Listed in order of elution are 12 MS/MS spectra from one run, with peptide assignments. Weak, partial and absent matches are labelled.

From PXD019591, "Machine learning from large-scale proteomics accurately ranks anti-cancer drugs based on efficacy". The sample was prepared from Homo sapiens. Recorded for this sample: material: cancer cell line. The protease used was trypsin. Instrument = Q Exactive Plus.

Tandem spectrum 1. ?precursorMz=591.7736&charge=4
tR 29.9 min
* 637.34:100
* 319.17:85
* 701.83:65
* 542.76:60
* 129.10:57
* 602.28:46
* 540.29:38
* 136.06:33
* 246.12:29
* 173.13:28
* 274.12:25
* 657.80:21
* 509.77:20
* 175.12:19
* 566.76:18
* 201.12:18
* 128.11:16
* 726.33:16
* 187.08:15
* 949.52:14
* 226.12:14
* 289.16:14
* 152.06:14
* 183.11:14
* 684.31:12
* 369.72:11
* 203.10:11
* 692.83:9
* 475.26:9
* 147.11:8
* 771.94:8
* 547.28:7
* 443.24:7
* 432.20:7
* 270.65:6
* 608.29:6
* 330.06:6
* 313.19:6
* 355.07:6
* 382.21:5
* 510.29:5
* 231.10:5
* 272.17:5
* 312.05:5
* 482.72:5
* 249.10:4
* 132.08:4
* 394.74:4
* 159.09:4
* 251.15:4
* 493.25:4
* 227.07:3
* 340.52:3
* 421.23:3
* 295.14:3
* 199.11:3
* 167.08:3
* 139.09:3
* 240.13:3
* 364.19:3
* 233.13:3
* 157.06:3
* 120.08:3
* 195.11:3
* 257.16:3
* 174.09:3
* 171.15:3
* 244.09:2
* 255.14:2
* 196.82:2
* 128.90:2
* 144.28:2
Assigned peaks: 175.12 [y(1)], 289.16 [y(2)], 443.24 [y(4)], 540.29 [y(5)], 270.65 [y(5)^2], 637.34 [y(6)], 319.17 [y(6)^2], 949.52 [y(9)], 475.26 [y(9)^2], 547.28 [y(15)^3], 201.12 [b(2)], 509.77 [y(10)-98^2], 183.11 [b(2)-18], 173.13 [a(2)], 313.19 [int PSK]
Call: VTENGGS[Phospho]PQGIKS[Phospho]PSKPPGPNR 85% or none of these 15%

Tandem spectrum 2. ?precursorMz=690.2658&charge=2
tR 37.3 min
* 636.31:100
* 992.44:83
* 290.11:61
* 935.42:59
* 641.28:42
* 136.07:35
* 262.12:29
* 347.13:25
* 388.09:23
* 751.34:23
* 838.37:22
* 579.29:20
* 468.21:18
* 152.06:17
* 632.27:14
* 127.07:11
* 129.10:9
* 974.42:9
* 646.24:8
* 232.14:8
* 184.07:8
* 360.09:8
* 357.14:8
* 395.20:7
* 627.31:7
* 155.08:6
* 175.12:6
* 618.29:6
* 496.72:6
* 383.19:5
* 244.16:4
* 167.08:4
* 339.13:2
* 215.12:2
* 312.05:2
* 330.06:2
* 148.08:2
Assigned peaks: 175.12 [y(1)], 232.14 [y(2)], 395.20 [y(3)], 579.29 [y(5)], 636.31 [y(6)], 751.34 [y(7)], 838.37 [y(8)], 935.42 [y(9)], 468.21 [y(9)^2], 992.44 [y(10)], 496.72 [y(10)^2], 388.09 [b(3)], 974.42 [y(10)-18], 290.11 [b(3)-98], 347.13 [b(4)-98], 646.24 [b(7)-98], 360.09 [a(3)], 641.28 [precursor-98^2], 155.08 [int GP], 357.14 [int GPSD]
Call: S[Phospho]GYGPSDGPSYGR 99%

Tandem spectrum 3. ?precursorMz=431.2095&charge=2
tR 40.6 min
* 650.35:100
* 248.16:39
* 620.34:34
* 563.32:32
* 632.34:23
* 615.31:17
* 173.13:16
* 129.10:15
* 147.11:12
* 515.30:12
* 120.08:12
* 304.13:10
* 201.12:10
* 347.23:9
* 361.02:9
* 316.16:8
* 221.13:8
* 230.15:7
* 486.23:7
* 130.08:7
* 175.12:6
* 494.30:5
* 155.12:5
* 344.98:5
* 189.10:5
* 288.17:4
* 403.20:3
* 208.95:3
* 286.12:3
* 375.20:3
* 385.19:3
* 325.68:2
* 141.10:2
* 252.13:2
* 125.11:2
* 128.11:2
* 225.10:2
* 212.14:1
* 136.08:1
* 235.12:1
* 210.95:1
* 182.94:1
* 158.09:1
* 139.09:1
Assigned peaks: 147.11 [y(1)], 248.16 [y(2)], 347.23 [y(3)], 494.30 [y(4)], 201.12 [b(2)], 129.10 [y(1)-18], 130.08 [y(1)-17], 230.15 [y(2)-18], 563.32 [y(5)-98], 650.35 [y(6)-98], 325.68 [y(6)-98^2], 173.13 [a(2)], 120.08 [imm(F)]
Call: LSS[Phospho]FVTK 98%

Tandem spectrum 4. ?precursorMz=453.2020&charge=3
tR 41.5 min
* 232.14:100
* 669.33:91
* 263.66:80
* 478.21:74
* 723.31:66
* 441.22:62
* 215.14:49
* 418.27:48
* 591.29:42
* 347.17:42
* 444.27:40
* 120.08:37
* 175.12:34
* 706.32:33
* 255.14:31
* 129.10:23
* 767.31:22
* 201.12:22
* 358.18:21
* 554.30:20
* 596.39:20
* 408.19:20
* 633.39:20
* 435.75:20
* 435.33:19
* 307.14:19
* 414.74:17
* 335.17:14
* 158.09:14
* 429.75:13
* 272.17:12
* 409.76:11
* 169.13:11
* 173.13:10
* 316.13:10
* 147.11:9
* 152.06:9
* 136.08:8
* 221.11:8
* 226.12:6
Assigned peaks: 175.12 [y(1)], 232.14 [y(2)], 347.17 [y(3)], 478.21 [y(4)], 591.29 [y(5)], 706.32 [y(6)], 358.18 [b(3)], 767.31 [b(6)], 158.09 [y(1)-17], 441.22 [b(4)-98], 221.11 [b(4)-98^2], 554.30 [b(5)-98], 669.33 [b(6)-98], 335.17 [b(6)-98^2]
Call: RSNT[Phospho]LDIMDGR 90% or RS[Phospho]NTLDIMDGR 5%

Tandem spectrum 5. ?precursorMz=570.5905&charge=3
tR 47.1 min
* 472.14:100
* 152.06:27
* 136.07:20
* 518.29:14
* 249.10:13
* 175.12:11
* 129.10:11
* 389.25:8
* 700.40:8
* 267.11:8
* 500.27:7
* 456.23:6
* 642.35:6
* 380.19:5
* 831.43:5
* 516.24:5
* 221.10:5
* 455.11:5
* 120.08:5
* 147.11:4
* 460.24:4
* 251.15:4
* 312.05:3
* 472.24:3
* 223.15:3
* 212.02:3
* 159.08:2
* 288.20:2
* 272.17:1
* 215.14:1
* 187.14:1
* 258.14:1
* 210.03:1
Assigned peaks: 175.12 [y(1)], 288.20 [y(2)], 389.25 [y(3)], 518.29 [y(4)], 267.11 [b(2)], 380.19 [b(3)], 700.40 [y(6)-98], 831.43 [y(7)-98], 249.10 [b(2)-18]
Call: EHISAENMS[Phospho]LETLR 98%

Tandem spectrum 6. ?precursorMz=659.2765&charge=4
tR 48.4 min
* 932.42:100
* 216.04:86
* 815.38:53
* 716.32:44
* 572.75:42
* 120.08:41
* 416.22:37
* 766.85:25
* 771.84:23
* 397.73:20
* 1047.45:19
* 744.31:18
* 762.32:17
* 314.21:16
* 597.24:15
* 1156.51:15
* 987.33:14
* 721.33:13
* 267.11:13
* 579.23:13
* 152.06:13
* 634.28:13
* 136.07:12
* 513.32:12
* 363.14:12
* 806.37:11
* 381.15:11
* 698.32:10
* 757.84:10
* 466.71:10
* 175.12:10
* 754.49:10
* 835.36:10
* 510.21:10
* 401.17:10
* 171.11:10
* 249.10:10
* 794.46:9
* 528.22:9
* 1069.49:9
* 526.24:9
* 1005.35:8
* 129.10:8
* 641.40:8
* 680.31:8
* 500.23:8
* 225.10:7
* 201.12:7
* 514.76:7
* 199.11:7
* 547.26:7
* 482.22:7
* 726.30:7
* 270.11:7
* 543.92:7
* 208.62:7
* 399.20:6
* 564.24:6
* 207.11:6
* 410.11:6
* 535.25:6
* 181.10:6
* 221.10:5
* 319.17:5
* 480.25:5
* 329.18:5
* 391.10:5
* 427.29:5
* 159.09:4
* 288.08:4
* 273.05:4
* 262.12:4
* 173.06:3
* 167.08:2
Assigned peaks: 175.12 [y(1)], 319.17 [y(3)], 416.22 [y(4)], 208.62 [y(4)^2], 547.26 [y(5)], 721.33 [y(7)], 835.36 [y(8)], 932.42 [y(9)], 466.71 [y(9)^2], 1069.49 [y(10)], 535.25 [y(10)^2], 1156.51 [y(11)], 716.32 [y(13)^2], 766.85 [y(14)^2], 815.38 [y(15)^2], 543.92 [y(15)^3], 564.24 [y(19)^4], 267.11 [b(2)], 381.15 [b(3)], 528.22 [b(4)], 762.32 [b(6)], 1005.35 [b(7)], 399.20 [y(4)-17], 526.24 [y(10)-18^2], 757.84 [y(14)-18^2], 806.37 [y(15)-18^2], 249.10 [b(2)-18], 363.14 [b(3)-18], 510.21 [b(4)-18], 597.24 [b(5)-18], 744.31 [b(6)-18], 987.33 [b(7)-18], 500.23 [a(4)], 171.11 [int PT-28], 181.10 [int PT-18], 199.11 [int PT], 225.10 [int SH], 262.12 [int NF], 391.10 [int FY[Phospho]], 698.32 [int PTFQSH], 120.08 [imm(F)], 216.04 [imm(Y(ph))]
Call: EHNFSFY[Phospho]PTFQSHPNSSMPGSR 90% or EHNFS[Phospho]FYPTFQSHPNSSMPGSR 5%

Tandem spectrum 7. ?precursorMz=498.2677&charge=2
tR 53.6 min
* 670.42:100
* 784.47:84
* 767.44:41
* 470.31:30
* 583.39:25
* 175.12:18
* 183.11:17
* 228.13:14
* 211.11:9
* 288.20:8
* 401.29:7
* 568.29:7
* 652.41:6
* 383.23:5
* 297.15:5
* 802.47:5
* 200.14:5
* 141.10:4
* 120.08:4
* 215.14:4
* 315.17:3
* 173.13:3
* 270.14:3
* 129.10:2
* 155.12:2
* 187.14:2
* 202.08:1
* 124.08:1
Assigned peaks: 175.12 [y(1)], 288.20 [y(2)], 401.29 [y(3)], 568.29 [y(4)], 228.13 [b(2)], 315.17 [b(3)], 470.31 [y(4)-98], 583.39 [y(5)-98], 670.42 [y(6)-98], 784.47 [y(7)-98], 211.11 [b(2)-17], 297.15 [b(3)-18], 200.14 [a(2)], 202.08 [int NS]
Call: INSLS[Phospho]LIR 99%

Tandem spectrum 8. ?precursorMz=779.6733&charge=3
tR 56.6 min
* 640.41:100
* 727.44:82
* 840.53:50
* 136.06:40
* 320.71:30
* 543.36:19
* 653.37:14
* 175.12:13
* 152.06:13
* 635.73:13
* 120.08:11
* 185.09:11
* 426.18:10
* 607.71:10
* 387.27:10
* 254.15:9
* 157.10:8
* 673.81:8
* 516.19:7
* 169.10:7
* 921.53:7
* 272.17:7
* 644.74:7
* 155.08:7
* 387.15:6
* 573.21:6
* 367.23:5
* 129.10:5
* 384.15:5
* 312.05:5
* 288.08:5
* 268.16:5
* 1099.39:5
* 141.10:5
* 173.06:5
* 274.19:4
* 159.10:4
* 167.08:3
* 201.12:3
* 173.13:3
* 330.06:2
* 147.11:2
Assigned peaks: 175.12 [y(1)], 274.19 [y(2)], 387.27 [y(3)], 543.36 [y(5)], 640.41 [y(6)], 320.71 [y(6)^2], 727.44 [y(7)], 840.53 [y(8)], 185.09 [b(2)], 387.15 [b(4)], 516.19 [b(5)], 573.21 [b(6)], 167.08 [b(2)-18], 1099.39 [b(12)-98], 157.10 [a(2)], 155.08 [int GP], 173.06 [int GD], 173.13 [int LS-28], 201.12 [int LS], 288.08 [int GDD], 367.23 [int PGVL]
Call: SPSDEGPGS[Phospho]MGDDGQLSPGVLVR 98%

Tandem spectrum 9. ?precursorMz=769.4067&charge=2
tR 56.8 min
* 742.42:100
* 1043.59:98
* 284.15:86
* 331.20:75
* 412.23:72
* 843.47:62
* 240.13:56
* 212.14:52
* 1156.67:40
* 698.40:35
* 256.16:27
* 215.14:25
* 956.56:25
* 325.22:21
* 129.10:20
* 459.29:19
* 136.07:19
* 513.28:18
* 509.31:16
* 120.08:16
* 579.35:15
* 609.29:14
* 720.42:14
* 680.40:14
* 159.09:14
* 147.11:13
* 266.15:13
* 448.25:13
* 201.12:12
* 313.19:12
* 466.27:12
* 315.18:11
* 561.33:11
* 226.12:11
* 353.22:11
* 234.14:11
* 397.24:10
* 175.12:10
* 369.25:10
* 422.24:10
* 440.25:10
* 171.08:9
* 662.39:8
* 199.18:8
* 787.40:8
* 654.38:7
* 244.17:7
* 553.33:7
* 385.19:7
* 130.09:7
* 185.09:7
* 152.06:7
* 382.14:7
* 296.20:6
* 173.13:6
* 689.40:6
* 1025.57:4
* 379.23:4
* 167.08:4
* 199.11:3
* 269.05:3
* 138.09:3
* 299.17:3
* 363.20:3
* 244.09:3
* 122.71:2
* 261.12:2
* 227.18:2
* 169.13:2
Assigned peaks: 147.11 [y(1)], 234.14 [y(2)], 331.20 [y(3)], 459.29 [y(4)], 742.42 [y(6)], 843.47 [y(7)], 422.24 [y(7)^2], 956.56 [y(8)], 1043.59 [y(9)], 1156.67 [y(10)], 269.05 [b(2)], 382.14 [b(3)], 129.10 [y(1)-18], 130.09 [y(1)-17], 313.19 [y(3)-18], 363.20 [y(6)-17^2], 1025.57 [y(9)-18], 171.08 [b(2)-98], 397.24 [b(4)-98], 698.40 [b(7)-98], 720.42 [precursor-98^2], 167.08 [int PS-18], 173.13 [int SI-28], 185.09 [int PS], 199.11 [int TP], 199.18 [int II-28], 201.12 [int SI], 215.14 [int LT], 227.18 [int II], 315.18 [int WK], 385.19 [int TPW], 412.23 [int PWK], 513.28 [int TPWK], 159.09 [imm(W)]
Call: T[Phospho]SIISLTPWKPSK 55% or TS[Phospho]IISLTPWKPSK 40%

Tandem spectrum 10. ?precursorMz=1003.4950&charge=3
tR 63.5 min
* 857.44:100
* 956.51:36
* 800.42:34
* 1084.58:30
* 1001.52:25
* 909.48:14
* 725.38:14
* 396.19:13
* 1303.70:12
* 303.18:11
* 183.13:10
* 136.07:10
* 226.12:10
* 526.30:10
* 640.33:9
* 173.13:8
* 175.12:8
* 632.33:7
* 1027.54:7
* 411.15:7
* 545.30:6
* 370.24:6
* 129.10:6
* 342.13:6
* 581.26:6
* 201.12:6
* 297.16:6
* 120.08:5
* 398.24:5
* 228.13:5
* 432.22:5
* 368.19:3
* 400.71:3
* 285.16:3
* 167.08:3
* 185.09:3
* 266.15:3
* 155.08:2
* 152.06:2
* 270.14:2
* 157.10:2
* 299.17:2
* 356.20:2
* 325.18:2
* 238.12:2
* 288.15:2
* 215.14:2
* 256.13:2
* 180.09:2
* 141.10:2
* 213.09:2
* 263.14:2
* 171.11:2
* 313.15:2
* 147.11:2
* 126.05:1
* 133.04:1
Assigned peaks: 175.12 [y(1)], 303.18 [y(2)], 432.22 [y(3)], 545.30 [y(4)], 632.33 [y(5)], 800.42 [y(7)], 400.71 [y(7)^2], 857.44 [y(8)], 956.51 [y(9)], 1027.54 [y(10)], 1084.58 [y(11)], 171.11 [b(2)], 228.13 [b(3)], 285.16 [b(4)], 398.24 [b(5)], 526.30 [b(6)], 909.48 [b(10)], 1303.70 [b(14)], 1001.52 [y(20)-98^2], 370.24 [a(5)], 129.10 [int VG-28], 155.08 [int GP], 157.10 [int VG], 167.08 [int SP-18], 173.13 [int LS-28], 185.09 [int SP], 201.12 [int LS], 226.12 [int QP], 238.12 [int PAS-18], 256.13 [int PAS], 297.16 [int QPA], 299.17 [int GLQ], 313.15 [int QSP], 325.18 [int AVGP], 342.13 [int PED]
Call: GLGGLQPAQSPPLSPEDS[Phospho]LGAVGPASLEQR 75% or GLGGLQPAQSPPLS[Phospho]PEDSLGAVGPASLEQR 25%

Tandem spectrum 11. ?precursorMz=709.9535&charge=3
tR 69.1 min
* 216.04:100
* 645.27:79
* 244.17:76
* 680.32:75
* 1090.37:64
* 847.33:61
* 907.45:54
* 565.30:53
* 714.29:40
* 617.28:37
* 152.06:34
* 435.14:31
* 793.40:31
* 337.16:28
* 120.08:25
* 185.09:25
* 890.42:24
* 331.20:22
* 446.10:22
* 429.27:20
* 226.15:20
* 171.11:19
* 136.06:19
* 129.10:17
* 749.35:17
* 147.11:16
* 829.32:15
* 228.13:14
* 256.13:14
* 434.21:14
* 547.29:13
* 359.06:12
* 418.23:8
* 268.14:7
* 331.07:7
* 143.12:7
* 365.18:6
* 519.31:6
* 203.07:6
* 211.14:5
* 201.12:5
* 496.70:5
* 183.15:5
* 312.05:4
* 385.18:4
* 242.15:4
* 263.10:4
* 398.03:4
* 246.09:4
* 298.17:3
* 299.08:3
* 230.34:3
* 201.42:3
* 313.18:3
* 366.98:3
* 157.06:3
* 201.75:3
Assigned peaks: 147.11 [y(1)], 244.17 [y(2)], 331.20 [y(3)], 418.23 [y(4)], 565.30 [y(5)], 680.32 [y(6)], 793.40 [y(7)], 907.45 [y(8)], 268.14 [b(2)], 435.14 [b(3)], 645.27 [b(5)], 847.33 [b(7)], 1090.37 [b(8)], 129.10 [y(1)-18], 226.15 [y(2)-18], 313.18 [y(3)-18], 890.42 [y(8)-17], 337.16 [b(3)-98], 434.21 [b(4)-98], 547.29 [b(5)-98], 714.29 [b(6)-18], 749.35 [b(7)-98], 829.32 [b(7)-18], 496.70 [b(8)-98^2], 617.28 [a(5)], 183.15 [int PL-28], 185.09 [int SP], 201.12 [int LS], 203.07 [int SD], 211.14 [int PL], 228.13 [int NL], 246.09 [int MN], 263.10 [int DF], 298.17 [int PLS], 331.07 [int DY[Phospho]-28], 359.06 [int DY[Phospho]], 446.10 [int SDY[Phospho]], 120.08 [imm(F)], 216.04 [imm(Y(ph))]
Call: [Gln->pyro-Glu]-QRS[Phospho]PLSDY[Phospho]MNLDFSSPK 95% or [Gln->pyro-Glu]-QRS[Phospho]PLS[Phospho]DYMNLDFSSPK 5%

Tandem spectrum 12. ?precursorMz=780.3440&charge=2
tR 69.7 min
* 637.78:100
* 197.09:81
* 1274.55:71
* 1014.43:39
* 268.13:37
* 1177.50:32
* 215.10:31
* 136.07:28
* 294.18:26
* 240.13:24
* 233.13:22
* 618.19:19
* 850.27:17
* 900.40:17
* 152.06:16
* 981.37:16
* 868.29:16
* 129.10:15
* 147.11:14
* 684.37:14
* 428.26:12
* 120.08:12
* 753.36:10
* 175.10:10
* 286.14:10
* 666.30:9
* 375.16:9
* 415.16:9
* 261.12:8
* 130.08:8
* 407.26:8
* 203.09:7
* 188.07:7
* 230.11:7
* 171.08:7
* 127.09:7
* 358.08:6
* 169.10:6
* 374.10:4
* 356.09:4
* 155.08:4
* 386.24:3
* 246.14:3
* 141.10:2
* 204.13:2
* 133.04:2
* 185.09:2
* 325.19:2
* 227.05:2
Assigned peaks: 147.11 [y(1)], 294.18 [y(2)], 407.26 [y(3)], 1014.43 [y(7)], 1177.50 [y(8)], 1274.55 [y(9)], 637.78 [y(9)^2], 215.10 [b(2)], 286.14 [b(3)], 129.10 [y(1)-18], 130.08 [y(1)-17], 197.09 [b(2)-18], 268.13 [b(3)-18], 141.10 [int AP-28], 169.10 [int AP], 233.13 [int PY-28], 261.12 [int PY], 375.16 [int PYN], 618.19 [int PYNY[Phospho]], 868.29 [int PYNY[Phospho]SY], 120.08 [imm(F)]
Call: [Acetyl]-ATAPYNY[Phospho]SYIFK 70% or [Acetyl]-ATAPYNYSY[Phospho]IFK 30%